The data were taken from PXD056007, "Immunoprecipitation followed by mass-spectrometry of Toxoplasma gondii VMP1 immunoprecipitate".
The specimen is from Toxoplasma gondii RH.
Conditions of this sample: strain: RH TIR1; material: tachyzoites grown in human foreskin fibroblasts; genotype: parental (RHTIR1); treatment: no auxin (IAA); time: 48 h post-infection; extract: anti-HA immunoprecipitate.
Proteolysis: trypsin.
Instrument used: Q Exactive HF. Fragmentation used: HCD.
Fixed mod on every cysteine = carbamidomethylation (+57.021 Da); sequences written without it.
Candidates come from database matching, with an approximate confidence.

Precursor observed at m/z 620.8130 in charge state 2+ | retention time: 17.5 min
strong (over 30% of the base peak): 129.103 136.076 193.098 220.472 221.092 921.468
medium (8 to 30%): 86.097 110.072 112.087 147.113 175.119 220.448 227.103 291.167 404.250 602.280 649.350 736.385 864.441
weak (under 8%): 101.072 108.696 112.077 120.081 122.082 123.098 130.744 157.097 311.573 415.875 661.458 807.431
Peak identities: {"y1": 147.113, "y3": 291.167, "y4": 404.250, "y7": 649.350, "y8": 736.385, "y9": 807.431, "y10": 864.441, "y11": 921.468, "b2": 221.092, "y1-H2O": 129.103, "a2": 193.098, "int(VG)": 157.097, "imm(L/I)": 86.097, "imm(Y)": 136.076}
Leading candidate: GYVGGASSSALSGK (prob. 99%)
Modifications: none
Molecular formula: C52H85N15O20
Theoretical neutral mass: 1239.6095 Da
Intensity explained: 63%
Protein match: non-specific serine/threonine protein kinase (BN1205_071990, A0A0F7UVV5)
Species: Toxoplasma gondii
Neutral mass: 1239.611 Da
Residues whose order the peaks leave open: G1-Y2, S8-A10, S12-G13